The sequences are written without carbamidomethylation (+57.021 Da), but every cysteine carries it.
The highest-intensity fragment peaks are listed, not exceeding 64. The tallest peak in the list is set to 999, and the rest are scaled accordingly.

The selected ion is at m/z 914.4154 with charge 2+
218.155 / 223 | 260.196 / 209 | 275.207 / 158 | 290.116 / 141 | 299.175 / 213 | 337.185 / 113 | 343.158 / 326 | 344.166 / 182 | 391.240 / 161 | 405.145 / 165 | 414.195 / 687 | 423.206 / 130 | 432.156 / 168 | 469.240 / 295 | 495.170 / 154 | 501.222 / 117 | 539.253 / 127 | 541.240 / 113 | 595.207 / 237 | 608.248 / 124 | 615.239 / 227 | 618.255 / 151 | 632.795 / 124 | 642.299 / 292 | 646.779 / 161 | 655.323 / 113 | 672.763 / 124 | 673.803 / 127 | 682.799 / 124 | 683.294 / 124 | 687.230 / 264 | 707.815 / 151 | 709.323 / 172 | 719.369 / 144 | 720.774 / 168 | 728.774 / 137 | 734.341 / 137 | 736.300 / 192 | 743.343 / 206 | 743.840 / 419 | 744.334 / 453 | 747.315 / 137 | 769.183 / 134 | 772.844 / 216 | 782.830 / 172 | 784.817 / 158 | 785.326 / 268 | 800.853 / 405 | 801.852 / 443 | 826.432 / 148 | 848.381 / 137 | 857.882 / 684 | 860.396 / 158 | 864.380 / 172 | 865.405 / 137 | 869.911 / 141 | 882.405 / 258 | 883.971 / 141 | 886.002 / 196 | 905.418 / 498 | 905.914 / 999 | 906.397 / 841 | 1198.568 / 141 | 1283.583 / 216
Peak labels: y2 (260.20), internal AMS (290.12), b3 (343.16), y3 (391.24), internal DAMS (405.15), b4 (414.20), internal NDAM (432.16), b6-NH3 (615.24), y11++ (642.30), y12++ (707.82), y13-H2O++ (734.34), y13++ (743.34), b14++ (784.82), b14++ M+1 (785.33), y14++ (800.85), y15++ (857.88), y7-H2O (864.38), y7 (882.41), parent-H2O++ (905.42), parent-NH3++ (905.91), y11 (1283.58)
First choice: INDAMSGEKETTCMLK, 0.99
Theoretical neutral mass: 1826.8213 Da
Error: -2.7 ppm
Cleavages seen: 8 of 15
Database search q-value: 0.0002
Order not fixed by the main ion series: S6-K9, E10-C13, L15-K16

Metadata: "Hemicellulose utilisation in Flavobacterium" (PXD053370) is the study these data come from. The sample under study is from Flavobacterium sp. F52. Recorded for this sample: strain: DSM2064 (UW101); material: whole cells; medium: minimal A medium with xyloglucan. The sample was digested using trypsin. The instrument used was Orbitrap Fusion.